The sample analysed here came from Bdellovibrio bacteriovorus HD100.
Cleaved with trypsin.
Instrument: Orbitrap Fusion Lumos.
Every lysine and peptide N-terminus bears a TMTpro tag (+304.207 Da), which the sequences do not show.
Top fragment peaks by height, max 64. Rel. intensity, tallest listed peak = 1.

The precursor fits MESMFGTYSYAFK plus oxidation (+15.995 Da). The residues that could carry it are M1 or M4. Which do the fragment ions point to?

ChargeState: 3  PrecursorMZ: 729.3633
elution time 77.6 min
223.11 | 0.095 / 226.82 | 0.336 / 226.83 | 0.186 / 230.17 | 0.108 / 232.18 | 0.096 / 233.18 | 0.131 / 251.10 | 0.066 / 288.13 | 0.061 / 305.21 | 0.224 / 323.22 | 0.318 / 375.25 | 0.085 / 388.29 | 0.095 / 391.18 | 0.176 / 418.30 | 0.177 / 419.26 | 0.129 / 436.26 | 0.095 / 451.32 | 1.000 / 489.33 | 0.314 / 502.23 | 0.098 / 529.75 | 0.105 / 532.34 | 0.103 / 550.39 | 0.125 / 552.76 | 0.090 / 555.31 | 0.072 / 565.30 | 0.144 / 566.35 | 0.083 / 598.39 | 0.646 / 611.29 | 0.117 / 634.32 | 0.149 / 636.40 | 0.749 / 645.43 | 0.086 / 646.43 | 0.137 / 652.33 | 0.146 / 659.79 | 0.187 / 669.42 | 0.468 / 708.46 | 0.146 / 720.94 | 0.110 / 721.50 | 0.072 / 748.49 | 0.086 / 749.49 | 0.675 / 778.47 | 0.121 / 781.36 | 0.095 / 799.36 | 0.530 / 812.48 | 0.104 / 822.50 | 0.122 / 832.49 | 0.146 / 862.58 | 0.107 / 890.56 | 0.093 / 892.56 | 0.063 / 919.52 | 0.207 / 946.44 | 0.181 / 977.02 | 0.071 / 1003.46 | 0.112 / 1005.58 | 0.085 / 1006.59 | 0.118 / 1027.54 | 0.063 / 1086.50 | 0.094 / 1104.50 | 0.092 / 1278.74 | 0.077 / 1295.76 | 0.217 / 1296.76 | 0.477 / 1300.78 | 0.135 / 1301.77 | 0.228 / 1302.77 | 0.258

Site = M4; peptide = MESM[+15.9949]FGTYSYAFK. The site that agrees with b1 at 436.26, b2 at 565.30 and b3 at 652.33 is M4 and not M1.

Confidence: confident, 99%
Labelled peaks: 305.21 is cleaved tag, 436.26 is b1, 451.32 is y1, 565.30 is b2, 598.39 is y2, 634.32 is b3-H2O, 652.33 is b3, 669.42 is y3, 781.36 is b4-H2O, 799.36 is b4, 832.49 is y4, 919.52 is y5, 946.44 is b5, 1003.46 is b6, 1086.50 is b7-H2O, 1104.50 is b7